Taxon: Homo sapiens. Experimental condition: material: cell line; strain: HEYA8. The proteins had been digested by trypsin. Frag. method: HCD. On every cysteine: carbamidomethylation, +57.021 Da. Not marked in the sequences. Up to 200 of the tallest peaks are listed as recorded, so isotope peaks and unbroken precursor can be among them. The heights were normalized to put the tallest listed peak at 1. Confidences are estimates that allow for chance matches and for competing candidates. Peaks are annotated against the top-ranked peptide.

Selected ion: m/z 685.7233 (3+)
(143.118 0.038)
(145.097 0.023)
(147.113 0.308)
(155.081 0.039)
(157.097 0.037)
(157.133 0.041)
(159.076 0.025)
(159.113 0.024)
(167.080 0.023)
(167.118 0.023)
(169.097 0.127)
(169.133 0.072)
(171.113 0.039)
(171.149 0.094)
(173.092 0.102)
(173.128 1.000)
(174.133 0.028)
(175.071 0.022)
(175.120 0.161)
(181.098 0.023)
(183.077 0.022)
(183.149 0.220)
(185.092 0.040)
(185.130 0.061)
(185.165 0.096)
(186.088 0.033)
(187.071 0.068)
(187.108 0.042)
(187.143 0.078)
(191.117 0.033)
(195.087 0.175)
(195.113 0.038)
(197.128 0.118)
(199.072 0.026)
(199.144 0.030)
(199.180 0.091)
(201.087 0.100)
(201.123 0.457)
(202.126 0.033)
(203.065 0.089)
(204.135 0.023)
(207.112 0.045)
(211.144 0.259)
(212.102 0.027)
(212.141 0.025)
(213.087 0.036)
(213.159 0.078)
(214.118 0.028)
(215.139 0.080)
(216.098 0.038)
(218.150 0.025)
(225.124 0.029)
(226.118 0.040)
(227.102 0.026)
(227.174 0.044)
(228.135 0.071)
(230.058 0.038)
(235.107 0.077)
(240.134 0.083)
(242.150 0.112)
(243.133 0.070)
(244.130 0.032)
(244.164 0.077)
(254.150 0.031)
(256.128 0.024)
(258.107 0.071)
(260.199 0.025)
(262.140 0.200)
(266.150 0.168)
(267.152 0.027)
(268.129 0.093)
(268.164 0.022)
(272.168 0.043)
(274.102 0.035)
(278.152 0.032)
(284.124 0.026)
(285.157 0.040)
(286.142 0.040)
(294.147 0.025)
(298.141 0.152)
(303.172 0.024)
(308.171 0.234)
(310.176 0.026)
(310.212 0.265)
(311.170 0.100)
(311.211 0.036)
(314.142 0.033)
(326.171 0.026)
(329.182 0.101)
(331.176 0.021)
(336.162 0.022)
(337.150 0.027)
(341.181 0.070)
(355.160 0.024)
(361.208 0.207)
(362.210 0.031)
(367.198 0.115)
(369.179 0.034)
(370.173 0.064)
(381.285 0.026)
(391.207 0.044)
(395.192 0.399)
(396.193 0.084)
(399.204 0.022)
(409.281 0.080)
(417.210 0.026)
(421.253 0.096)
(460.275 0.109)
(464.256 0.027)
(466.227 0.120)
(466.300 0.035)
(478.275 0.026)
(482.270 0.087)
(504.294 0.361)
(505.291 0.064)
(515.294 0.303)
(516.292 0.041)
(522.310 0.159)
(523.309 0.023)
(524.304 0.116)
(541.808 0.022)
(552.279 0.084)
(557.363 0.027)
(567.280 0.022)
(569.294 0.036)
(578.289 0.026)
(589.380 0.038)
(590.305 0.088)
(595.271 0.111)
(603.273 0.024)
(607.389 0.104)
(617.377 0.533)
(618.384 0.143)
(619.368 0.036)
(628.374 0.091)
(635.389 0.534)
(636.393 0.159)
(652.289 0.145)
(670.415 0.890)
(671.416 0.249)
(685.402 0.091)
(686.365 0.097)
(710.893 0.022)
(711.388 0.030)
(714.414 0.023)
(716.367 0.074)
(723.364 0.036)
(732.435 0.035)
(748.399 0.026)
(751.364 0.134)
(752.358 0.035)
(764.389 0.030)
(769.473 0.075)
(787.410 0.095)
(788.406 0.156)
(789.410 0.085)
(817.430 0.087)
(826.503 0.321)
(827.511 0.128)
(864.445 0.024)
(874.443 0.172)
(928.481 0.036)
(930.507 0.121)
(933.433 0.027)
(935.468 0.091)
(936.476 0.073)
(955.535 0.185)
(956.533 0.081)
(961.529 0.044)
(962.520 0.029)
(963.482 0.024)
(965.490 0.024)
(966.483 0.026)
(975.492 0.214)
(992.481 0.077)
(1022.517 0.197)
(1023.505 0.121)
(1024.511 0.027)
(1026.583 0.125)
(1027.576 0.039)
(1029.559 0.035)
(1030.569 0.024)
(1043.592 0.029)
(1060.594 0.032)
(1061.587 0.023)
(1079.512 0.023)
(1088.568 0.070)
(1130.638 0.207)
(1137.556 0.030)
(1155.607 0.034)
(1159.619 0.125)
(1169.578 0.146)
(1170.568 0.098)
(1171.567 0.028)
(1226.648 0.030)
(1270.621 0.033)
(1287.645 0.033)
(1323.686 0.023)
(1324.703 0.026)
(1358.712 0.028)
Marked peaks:
| m/z | ion |
|---|---|
| 147.11 | y1 +K |
| 262.14 | y2 +D |
| 361.21 | y3 +V |
| 460.28 | y4 +V |
| 670.42 | y6 +PL |
| 769.47 | y7 +V |
| 826.50 | y8 +G |
| 955.54 | y9 +E |
| 478.28 | y9++ |
| 1026.58 | y10 +A |
| 1226.65 | y12 +AE |
| 710.89 | y14++ +PP |
| 195.09 | b2 +GH |
| 308.17 | b3 +L |
| 421.25 | b4 +L |
| 522.31 | b5 +T |
| 635.39 | b6 +I |
| 732.44 | b7 +P |
| 1029.56 | b10 +PAE |
| 515.29 | b10++ |
| 244.13 | y2-H2O |
| 504.29 | b5-H2O |
| 617.38 | b6-H2O |
| 541.81 | b11-H2O++ |
| 607.39 | a6 |
| 254.15 | internal GVP |
| 258.11 | internal AEG |
| 266.15 | internal PPA |
| 298.14 | internal PAE |
| 310.21 | internal VPL |
| 369.18 | internal PAEA |
| 395.19 | internal PPAE |
| 409.28 | internal VPLV |
| 466.23 | internal PPAEA |
| 524.30 | internal PLVVD |
| 595.27 | internal PPAEAE |
| 267.15 | internal PPA iso1 |
| 362.21 | y3 iso1 |
| 396.19 | internal PPAE iso1 |
| 523.31 | b5 iso1 |
| 618.38 | b6-H2O iso1 |
| 636.39 | b6 iso1 |
| 671.42 | y6 iso1 |
| 711.39 | y14++ iso1 |
| 827.51 | y8 iso1 |
| 956.53 | y9 iso1 |
| 1030.57 | b10 iso1 |
Top candidate: GHLLTIPPAEAEGVPLVVDK
Estimated confidence: 0.99
Mods: none; Elemental formula: C94H155N23O28; Precursor error: +3.3 ppm; Intensity explained: 42%